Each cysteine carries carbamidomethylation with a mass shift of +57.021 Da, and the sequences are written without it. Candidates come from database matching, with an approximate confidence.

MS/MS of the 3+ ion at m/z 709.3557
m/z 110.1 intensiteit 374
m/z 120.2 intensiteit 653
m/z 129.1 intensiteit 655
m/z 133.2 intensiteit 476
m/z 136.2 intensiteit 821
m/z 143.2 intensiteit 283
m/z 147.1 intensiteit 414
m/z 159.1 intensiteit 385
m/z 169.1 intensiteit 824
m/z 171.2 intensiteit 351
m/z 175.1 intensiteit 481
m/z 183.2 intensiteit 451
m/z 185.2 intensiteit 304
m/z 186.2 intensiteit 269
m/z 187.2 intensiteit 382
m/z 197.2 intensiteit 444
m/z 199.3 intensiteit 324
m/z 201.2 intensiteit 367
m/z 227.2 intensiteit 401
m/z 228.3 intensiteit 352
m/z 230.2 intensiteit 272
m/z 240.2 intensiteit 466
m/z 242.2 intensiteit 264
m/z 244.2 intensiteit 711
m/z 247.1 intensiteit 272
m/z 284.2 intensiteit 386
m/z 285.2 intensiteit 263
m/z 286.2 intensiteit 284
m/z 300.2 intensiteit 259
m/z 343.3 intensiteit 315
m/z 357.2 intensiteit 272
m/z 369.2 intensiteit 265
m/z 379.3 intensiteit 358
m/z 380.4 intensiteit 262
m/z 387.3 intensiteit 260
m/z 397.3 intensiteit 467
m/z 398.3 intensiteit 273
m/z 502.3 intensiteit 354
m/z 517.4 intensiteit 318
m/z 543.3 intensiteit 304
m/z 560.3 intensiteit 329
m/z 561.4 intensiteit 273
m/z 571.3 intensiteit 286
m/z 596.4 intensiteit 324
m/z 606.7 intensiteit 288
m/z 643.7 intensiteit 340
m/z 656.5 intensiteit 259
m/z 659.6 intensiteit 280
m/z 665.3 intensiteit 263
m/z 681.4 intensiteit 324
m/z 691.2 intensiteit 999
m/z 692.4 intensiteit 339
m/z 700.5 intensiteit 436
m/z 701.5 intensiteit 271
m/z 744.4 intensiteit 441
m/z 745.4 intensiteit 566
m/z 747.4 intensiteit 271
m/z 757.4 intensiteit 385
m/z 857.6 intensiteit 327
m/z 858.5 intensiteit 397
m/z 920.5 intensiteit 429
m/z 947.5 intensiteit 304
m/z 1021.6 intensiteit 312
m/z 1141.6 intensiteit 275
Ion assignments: y1 +K 147.1 | y2 +P 244.2 | y3 +V 343.3 | y5 +LS 543.3 | y6 +L 656.5 | y7 +T 757.4 | y8 +Y 920.5 | b10 947.5 | a4 286.2 | b2 or y1-18 129.1 | immonium Y 136.2
Proposed peptide: AGQGNYDALGAGMYTLLSVPK
Est. probability: 0.90
Also possible: none
Modified residues: none
Elemental formula: C94H148N24O30S
Theoretical neutral mass: 2125.0514 Da
Precursor error: -2.9 ppm
Matched intensity: 20%
Stretches of unproven order: A1-G10, A11-M13, L17-S18

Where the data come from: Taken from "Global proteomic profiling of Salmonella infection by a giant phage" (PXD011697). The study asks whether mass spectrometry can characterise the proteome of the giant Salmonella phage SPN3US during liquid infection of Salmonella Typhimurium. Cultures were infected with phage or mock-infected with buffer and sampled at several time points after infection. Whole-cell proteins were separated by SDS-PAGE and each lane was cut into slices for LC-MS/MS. Experimental condition: organism: Salmonella enterica serovar Typhimurium; material: cells; medium: M9CA medium with glucose. Protein cleavage by trypsin. The mass spectrometer was Orbitrap Fusion Lumos. Fragment m/z values are accurate only to about 0.5.